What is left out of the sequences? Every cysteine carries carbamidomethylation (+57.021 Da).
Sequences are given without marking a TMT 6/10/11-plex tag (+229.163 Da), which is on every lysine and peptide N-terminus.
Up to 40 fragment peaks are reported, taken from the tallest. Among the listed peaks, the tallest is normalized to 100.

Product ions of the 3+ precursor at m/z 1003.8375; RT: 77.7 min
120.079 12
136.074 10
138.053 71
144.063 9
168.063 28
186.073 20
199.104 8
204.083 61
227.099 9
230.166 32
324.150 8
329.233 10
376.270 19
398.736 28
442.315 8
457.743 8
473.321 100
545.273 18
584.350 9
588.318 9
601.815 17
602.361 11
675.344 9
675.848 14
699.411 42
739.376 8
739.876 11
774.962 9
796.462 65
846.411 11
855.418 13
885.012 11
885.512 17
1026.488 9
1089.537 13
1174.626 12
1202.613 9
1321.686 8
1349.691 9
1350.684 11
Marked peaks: y1 376.270, y2 473.321, y3 602.361, y4 699.411, y5 796.462, y5^2 398.736, y8 1202.613, b7 1089.537, b7^2 545.273, b8^2 601.815, b9 1349.691, b9^2 675.344, b10^2 739.376, y3-H2O 584.350, b13-NH3^2 846.411, a9 1321.686, internal PE-CO 199.104, internal PE 227.099, internal PPE 324.150, immonium F 120.079, immonium Y 136.074, cleaved tag 230.166, b9^2 iso1 675.848, b10^2 iso1 739.876, b9 iso1 1350.684
Possible sequences:
* RLEEMSNIFQSSGVENYPPEPK: 0.90
PTMs: only the fixed ones | Chemical formula: C127[13C]8H211N31[15N]2O42S | Theoretical neutral mass: 3008.5319 Da | Mass error: -13.7 ppm | Backbone bonds with an ion: 10 of 21 | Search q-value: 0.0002 | Protein match: StAR-related lipid transfer protein 7, mitochondrial (Stard7, Q8R1R3) | Residues: 107-128 | Organism: Mus musculus | Neutral mass: 3008.491 Da | Residues whose order the peaks leave open: R1-N7, S11-V14, E15-Y17

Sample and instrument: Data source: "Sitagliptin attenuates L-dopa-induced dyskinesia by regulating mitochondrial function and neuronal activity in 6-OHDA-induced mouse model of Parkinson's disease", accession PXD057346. Biological source: Mus musculus. Experimental condition: run type: fraction series; material: striatum; mixed conditions: vehicle + L-dopa and sitagliptin + L-dopa; fraction: fraction 03. Peptides were produced with trypsin as the protease. Run on Orbitrap Exploris 240, fragmented with HCD.